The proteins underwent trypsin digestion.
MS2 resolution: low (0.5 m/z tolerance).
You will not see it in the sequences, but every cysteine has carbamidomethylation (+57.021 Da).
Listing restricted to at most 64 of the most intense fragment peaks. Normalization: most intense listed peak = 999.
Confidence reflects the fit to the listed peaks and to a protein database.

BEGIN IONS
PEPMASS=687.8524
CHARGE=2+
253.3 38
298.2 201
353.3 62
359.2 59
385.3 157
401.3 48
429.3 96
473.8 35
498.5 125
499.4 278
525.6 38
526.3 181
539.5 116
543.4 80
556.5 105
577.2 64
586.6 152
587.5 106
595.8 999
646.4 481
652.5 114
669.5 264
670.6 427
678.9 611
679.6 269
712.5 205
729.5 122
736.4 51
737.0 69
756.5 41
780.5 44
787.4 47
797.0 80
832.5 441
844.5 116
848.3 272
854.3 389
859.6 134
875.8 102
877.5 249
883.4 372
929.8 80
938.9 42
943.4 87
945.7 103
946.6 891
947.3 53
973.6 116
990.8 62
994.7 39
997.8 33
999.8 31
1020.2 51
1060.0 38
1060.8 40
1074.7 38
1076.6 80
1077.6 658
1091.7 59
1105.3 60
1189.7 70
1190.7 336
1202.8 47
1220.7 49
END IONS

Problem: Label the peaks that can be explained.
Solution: 385.3 = y3 +TEK[+8.0142], 499.4 = y4 +N, 646.4 = y5 +F, 832.5 = y6 +W, 946.6 = y7 +N, 473.8 = y7²⁺, 1077.6 = y8 +M, 539.5 = y8²⁺, 1190.7 = y9 +L, 595.8 = y9²⁺, 652.5 = y10²⁺ +L, 298.2 = b3 +ALL, 429.3 = b4 +M, 543.4 = b5 +N, 729.5 = b6 +W, 1091.7 = b9 +FNT, 1220.7 = b10 +E, 526.3 = b5-NH3, 973.6 = b8-NH3, 1074.7 = b9-NH3, 401.3 = a4, 678.9 = prec-H2O²⁺

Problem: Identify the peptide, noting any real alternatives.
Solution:
* ALLMNWFNTEK[+8.0142], probability 0.99